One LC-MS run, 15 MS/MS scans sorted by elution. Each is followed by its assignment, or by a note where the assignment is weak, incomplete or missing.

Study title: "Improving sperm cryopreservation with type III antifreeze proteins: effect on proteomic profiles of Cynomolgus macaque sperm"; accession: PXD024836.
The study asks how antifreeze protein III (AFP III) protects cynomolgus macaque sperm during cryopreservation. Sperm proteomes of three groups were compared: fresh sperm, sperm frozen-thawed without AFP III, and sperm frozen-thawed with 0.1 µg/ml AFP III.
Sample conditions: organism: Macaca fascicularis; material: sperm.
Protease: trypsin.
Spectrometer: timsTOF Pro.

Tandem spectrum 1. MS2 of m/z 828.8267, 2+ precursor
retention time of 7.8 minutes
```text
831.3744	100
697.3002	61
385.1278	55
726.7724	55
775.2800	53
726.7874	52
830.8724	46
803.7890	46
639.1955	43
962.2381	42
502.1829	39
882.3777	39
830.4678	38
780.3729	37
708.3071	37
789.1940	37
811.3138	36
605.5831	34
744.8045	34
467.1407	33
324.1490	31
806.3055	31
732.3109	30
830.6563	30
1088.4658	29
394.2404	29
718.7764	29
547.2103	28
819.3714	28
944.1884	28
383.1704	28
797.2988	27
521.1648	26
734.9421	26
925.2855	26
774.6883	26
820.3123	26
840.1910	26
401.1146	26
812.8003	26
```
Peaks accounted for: {"697.30": "y5", "882.38": "y7 +GQ", "726.79": "y12++", "502.18": "b4", "775.28": "b7 +SAD", "324.15": "b3-H2O", "820.31": "p-NH3++", "385.13": "int. HC[+57.0215]S"}
Possible peptides:
#1 GFHC[+57.0215]SADGQSC[+57.0215]FQR 0.90
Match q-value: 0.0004

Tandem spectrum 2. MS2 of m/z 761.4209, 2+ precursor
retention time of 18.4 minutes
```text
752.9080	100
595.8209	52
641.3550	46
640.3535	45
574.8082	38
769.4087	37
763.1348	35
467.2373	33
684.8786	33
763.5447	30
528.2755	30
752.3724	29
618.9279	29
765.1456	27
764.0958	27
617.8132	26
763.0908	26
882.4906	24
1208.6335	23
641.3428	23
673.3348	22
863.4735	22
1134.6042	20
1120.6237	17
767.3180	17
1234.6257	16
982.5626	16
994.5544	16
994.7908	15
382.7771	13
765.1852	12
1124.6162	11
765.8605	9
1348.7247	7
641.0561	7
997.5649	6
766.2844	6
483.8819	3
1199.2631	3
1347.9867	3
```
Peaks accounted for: {"640.35": "y5", "994.55": "y8 +LQL", "528.28": "b4", "641.36": "b5 +L", "769.41": "b6 +Q", "882.49": "b7 +L", "1234.63": "b10 +QHS", "617.81": "b10++", "863.47": "y7-H2O", "1348.72": "y11-NH3", "752.37": "b6-NH3", "752.91": "p-NH3++"}
Possible peptides:
#1 RLEELQLQHSLR 0.90
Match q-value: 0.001

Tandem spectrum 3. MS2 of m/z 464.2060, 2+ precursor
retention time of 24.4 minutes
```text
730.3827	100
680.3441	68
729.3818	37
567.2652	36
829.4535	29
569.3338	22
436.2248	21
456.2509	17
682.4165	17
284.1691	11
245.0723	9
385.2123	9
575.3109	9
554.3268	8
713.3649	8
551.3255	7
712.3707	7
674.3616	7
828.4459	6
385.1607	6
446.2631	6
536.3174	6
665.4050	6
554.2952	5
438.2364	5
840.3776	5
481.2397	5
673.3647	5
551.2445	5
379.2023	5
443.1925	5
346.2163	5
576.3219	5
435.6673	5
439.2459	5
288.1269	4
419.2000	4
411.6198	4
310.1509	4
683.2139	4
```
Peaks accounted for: {"379.20": "y3 +FGR", "436.22": "y4 +G", "567.27": "y5 +M", "680.34": "y6 +L", "840.38": "y7 +C[+57.0215]", "419.20": "y4-NH3"}
Possible peptides:
#1 SC[+57.0215]LMGFGR 0.99
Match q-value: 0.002

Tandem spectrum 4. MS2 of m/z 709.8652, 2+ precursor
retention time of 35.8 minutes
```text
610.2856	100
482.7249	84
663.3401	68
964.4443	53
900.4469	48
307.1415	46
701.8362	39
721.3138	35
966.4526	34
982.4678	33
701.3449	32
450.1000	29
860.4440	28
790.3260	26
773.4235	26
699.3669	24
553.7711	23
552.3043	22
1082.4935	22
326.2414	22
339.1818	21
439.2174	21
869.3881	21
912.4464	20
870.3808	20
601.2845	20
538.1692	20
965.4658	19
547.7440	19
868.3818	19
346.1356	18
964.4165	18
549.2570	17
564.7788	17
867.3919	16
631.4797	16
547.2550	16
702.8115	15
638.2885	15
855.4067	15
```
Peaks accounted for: {"663.34": "y5", "867.39": "y7 +GM[+15.9949]", "964.44": "y8 +P", "482.72": "y8++", "547.26": "y9++ +E", "326.24": "b3 +VII", "549.26": "y4-NH3", "900.45": "y8-CH4SO", "701.34": "p-NH3++"}
Possible peptides:
#1 VIIEPGM[+15.9949]PLYDR 0.90
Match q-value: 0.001

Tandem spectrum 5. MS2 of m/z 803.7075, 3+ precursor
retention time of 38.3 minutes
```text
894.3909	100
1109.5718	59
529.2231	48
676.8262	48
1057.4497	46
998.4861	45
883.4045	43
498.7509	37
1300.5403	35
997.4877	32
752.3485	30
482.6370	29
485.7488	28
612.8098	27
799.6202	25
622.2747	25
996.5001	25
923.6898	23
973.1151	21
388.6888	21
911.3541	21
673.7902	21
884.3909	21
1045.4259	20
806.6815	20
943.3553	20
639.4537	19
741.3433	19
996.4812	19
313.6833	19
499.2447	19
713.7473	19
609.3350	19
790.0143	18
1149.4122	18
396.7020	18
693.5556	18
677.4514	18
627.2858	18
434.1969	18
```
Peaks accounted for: {"622.27": "y5", "894.39": "y8 +GSQ", "1057.45": "y9 +Y", "529.22": "y9++", "1300.54": "y11 +NE", "609.34": "b6", "883.40": "b8 +C[+57.0215]N", "996.50": "b9 +I", "498.75": "b9++", "1109.57": "b10 +L", "676.83": "b12++ +NE"}
Possible peptides:
#1 VVHSSVC[+57.0215]NILNEYGSQDSIC[+57.0215]K 0.90
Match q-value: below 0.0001

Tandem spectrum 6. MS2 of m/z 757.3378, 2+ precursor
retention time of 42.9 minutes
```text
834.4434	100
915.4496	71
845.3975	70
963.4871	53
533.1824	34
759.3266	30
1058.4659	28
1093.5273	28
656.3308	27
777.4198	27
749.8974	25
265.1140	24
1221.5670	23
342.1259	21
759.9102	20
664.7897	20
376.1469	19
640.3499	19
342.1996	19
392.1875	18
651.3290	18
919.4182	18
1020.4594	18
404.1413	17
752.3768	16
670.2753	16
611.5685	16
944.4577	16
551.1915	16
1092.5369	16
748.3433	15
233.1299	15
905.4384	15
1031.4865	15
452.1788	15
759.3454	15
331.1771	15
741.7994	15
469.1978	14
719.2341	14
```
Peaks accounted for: {"777.42": "y6", "834.44": "y7 +G", "963.49": "y8 +E", "1092.54": "y9 +E", "1221.57": "y10 +E", "551.19": "b4", "404.14": "b3-H2O", "533.18": "b4-H2O", "719.23": "b6-H2O", "265.11": "a2", "748.34": "p-H2O++"}
Possible peptides:
#1 EYEEEGPWAIYK 0.90
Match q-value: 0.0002

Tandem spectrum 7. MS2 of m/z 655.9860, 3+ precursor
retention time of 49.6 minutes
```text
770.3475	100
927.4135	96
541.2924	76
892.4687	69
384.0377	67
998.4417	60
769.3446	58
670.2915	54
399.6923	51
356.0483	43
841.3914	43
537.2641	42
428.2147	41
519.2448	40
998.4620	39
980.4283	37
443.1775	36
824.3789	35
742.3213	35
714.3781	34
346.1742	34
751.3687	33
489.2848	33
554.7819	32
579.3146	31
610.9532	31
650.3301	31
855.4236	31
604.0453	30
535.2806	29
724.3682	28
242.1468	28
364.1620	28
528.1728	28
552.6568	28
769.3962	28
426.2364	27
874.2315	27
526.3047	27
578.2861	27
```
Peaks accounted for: {"537.26": "y5", "769.34": "y7 +TM", "927.41": "y9 +SA", "998.46": "y10 +A", "428.21": "b4", "541.29": "b5 +I", "855.42": "b8 +QEG", "242.15": "int. GIA"}
Possible peptides:
#1 VQEAIQEGIASATMFDGAK 0.90
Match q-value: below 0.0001

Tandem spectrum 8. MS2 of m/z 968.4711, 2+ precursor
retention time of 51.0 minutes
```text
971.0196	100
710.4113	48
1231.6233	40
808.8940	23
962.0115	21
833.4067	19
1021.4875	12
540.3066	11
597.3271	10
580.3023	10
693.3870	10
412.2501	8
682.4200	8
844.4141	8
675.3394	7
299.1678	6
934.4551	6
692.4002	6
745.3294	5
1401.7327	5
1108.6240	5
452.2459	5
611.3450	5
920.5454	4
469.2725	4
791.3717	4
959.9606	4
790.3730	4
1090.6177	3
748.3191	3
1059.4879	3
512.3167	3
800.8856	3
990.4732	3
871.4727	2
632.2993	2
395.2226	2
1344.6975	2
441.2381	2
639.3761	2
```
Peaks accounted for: {"675.34": "y6", "790.37": "y7 +D", "990.47": "y9 +SL", "808.89": "y15++", "844.41": "y16++ +A", "632.30": "b6", "959.96": "p-NH3++"}
Possible peptides:
#1 TFAPNTSLNSLDPIC[+57.0215]SAK 0.90
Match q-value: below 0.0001

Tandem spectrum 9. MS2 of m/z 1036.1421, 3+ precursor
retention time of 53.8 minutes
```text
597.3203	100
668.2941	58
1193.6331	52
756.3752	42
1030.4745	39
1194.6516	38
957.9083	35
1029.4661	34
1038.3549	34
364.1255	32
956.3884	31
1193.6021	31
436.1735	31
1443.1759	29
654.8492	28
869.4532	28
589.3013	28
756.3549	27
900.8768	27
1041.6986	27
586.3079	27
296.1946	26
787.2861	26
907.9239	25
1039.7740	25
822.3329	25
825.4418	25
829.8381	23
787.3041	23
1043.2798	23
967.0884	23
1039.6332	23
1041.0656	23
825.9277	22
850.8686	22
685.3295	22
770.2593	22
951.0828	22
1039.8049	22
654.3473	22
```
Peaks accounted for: {"685.33": "y6", "756.38": "y7 +A", "869.45": "y8 +L", "1193.63": "y11 +PNL", "597.32": "y11++", "654.35": "y12++ +N", "668.29": "b6", "956.39": "b8 +C[+57.0215]Q", "787.30": "b13++", "1030.47": "p-NH3+++", "654.85": "y12++ 13C"}
Possible peptides:
#1 SHSENLC[+57.0215]QVDC[+57.0215]QDLLNPNLLAGIHC[+57.0215]AK 0.90
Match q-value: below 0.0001

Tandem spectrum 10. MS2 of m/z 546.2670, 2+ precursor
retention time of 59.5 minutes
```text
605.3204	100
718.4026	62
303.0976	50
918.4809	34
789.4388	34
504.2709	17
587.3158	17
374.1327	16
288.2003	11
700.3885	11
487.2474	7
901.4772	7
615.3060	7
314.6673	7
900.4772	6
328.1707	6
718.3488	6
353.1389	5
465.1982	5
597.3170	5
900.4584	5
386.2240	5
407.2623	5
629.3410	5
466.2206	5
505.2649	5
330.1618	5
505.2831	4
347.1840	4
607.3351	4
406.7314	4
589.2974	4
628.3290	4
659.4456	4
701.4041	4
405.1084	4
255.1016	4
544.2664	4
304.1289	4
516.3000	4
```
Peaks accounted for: {"288.20": "y2 +LR", "504.27": "y4 +SE", "605.32": "y5 +T", "718.40": "y6 +I", "789.44": "y7 +A", "918.48": "y8 +E", "303.10": "b2 +[+42.0106]-ME", "374.13": "b3 +A", "487.25": "y4-NH3", "700.39": "y6-H2O", "900.48": "y8-H2O", "330.16": "int. SEL", "901.48": "y8-H2O 13C"}
Possible peptides:
#1 [+42.0106]-MEAITSELR 0.99
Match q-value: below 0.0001

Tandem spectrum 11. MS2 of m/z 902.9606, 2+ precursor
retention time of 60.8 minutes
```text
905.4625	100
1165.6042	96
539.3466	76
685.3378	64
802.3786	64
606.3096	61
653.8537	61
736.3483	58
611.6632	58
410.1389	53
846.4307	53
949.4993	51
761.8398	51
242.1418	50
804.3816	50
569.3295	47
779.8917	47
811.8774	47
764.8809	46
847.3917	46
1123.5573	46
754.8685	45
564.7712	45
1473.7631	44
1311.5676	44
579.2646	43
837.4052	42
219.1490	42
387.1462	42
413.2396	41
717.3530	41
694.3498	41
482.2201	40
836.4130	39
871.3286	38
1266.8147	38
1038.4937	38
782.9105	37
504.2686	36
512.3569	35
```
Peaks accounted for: {"846.43": "y16++", "539.35": "b5"}
Possible peptides:
#1 ILAQILADSGIDTSEMK 0.60

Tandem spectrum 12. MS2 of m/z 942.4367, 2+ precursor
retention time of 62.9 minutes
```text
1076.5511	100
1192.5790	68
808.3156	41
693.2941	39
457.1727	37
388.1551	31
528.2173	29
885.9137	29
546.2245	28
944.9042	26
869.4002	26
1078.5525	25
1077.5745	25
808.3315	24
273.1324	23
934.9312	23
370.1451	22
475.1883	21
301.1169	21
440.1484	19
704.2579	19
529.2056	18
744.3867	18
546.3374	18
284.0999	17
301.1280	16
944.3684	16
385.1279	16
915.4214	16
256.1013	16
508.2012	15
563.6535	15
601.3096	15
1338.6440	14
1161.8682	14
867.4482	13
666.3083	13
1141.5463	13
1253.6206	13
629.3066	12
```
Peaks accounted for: {"1076.55": "y9", "1338.64": "y11 +FD", "301.13": "b2 +NW", "388.16": "b3 +S", "475.19": "b4 +S", "546.22": "b5 +A", "693.29": "b6 +F", "808.32": "b7 +D", "284.10": "b2-NH3", "370.15": "b3-H2O", "457.17": "b4-H2O", "528.22": "b5-H2O", "529.21": "b5-NH3", "273.13": "a2"}
Possible peptides:
#1 NWSSAFDPNSEEIIFK 0.90
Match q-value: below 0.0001

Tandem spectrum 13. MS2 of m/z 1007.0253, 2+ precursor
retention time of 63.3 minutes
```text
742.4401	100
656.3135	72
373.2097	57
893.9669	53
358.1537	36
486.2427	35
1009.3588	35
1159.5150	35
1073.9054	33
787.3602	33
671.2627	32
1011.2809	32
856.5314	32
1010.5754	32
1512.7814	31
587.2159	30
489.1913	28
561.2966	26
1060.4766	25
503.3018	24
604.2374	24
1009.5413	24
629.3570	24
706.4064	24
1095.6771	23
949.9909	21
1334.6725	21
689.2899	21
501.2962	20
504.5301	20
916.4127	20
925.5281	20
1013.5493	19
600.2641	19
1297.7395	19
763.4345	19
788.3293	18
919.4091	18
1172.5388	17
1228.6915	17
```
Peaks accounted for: {"373.21": "y3 +PEK", "501.30": "y4 +K", "629.36": "y5 +Q", "742.44": "y6 +L", "1297.74": "y11", "763.43": "y13++ +DI", "787.36": "b7", "916.41": "b8 +E", "1512.78": "b13"}
Possible peptides:
#1 VQMEDIAEELLLQKPEK 0.99
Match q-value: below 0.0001

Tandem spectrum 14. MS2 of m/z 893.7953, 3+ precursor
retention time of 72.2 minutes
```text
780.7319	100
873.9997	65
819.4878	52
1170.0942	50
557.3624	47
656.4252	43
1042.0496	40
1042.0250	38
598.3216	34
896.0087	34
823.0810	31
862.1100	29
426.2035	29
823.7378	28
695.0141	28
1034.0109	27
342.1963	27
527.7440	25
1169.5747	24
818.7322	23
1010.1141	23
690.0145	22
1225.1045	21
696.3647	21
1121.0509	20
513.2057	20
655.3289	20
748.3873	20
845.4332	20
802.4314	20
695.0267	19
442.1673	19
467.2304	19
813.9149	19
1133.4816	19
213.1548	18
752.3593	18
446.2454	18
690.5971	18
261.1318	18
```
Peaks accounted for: {"1042.05": "y19++", "823.08": "y23+++", "342.20": "b3 +VIE", "1225.10": "y23-H2O++"}
Possible peptides:
#1 VIEPSAPC[+57.0215]QALVSIGDLQATFHGIR 0.60

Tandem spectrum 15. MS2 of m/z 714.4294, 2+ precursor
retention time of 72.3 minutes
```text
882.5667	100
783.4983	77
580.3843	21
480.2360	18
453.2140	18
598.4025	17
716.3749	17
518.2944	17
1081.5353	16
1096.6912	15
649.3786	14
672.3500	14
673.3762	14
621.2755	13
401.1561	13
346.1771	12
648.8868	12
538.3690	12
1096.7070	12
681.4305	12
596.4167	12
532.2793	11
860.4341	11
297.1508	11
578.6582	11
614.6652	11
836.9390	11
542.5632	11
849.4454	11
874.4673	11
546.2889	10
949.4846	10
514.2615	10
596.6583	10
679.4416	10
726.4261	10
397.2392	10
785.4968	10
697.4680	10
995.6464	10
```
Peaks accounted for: {"783.50": "y7", "882.57": "y8 +V", "995.65": "y9 +L", "1096.69": "y10 +T", "546.29": "b5", "679.44": "y6-NH3", "648.89": "y12-H2O++", "649.38": "y12-NH3++", "518.29": "a5", "346.18": "int. MTL", "397.24": "int. SVPL"}
Possible peptides:
#1 ISMTLVSVPLIVR 0.90
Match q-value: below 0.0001